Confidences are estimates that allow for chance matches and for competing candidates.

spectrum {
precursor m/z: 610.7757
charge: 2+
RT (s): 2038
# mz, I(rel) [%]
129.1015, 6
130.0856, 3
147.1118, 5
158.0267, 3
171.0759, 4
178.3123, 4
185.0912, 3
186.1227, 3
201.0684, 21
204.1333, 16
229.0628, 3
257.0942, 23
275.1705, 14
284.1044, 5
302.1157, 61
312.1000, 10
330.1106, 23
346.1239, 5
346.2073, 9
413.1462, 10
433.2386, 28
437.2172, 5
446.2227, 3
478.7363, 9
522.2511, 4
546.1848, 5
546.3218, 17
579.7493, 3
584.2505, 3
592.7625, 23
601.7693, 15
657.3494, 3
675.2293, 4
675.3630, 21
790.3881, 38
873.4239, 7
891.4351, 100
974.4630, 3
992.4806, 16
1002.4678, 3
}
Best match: C[+125.0477]TTDEISAAGK (confidence 0.99)
Modified residues: N-ethylmaleimide on C1; Chemical formula: C49H81N13O21S; Mass error: -1.8 ppm; Bond coverage: 10 of 10; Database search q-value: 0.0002; Residues the ladder does not order: none
Fragment matches: y1 147.1118; y2 204.1333; y3 275.1705; y4 346.2073; y5 433.2386; y6 546.3218; y7 675.3630; y8 790.3881; y9 891.4351; y9 2+ 446.2227; y10 992.4806; b2 330.1106; b4 546.1848; b5 675.2293; y1-H2O 129.1015; y1-NH3 130.0856; y2-H2O 186.1227; y7-H2O 657.3494; y9-H2O 873.4239; y9-H2O 2+ 437.2172; b2-H2O 312.1000; b3-H2O 413.1462; a1 201.0684; a2 302.1157; precursor-H2O 2+ 601.7693; TDE internal 346.1239

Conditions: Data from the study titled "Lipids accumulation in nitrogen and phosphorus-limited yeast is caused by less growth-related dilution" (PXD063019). The study's record names Yarrowia lipolytica and Rhodotorula toruloides. Experimental condition: strain: IFO0880; material: cells; method: label-free data-dependent acquisition, Orbitrap Fusion Lumos. Protein digestion was performed with trypsin. The technique used to fragment the peptides was HCD.